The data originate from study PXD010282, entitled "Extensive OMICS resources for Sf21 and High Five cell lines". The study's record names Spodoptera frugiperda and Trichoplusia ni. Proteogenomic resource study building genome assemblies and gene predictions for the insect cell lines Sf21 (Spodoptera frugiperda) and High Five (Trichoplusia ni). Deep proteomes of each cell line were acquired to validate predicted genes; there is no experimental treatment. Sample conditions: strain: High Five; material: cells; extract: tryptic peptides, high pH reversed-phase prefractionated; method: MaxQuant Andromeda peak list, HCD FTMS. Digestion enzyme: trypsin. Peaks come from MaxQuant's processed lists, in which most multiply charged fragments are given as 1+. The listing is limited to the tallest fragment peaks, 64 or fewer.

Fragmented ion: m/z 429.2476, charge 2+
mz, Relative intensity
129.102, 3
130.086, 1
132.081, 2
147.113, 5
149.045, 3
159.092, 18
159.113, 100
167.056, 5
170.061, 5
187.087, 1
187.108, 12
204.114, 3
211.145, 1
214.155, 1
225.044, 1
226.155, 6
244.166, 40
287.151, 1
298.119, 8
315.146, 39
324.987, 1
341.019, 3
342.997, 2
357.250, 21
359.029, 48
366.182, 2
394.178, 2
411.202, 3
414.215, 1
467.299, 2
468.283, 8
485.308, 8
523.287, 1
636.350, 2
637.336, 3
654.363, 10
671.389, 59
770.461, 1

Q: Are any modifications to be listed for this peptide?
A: Nope.

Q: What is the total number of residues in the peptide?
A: Number of residues: 7.

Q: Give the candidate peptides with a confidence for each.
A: SVWQLPK (very high, 99%)

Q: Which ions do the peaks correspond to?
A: y1-H2O+ (129.10), y1-NH3+ (130.09), y1+ (147.11), imm(W) (159.09), a2+ (159.11), b2+ (187.11), internal LP (211.15), y2-H2O+ (226.16), y2+ (244.17), internal WQ-CO (287.15), internal WQ (315.15), y3+ (357.25), internal VWQ (414.22), y4-H2O+ (467.30), y4-NH3+ (468.28), y4+ (485.31), y5-NH3+ (654.36), y5+ (671.39), y6+ (770.46)

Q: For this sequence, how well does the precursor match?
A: Error 0.0 ppm vs. calculated m/z 429.2476.

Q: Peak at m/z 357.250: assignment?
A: m/z 357.250 = y3+; the last 3 residues (LPK), charge 1+.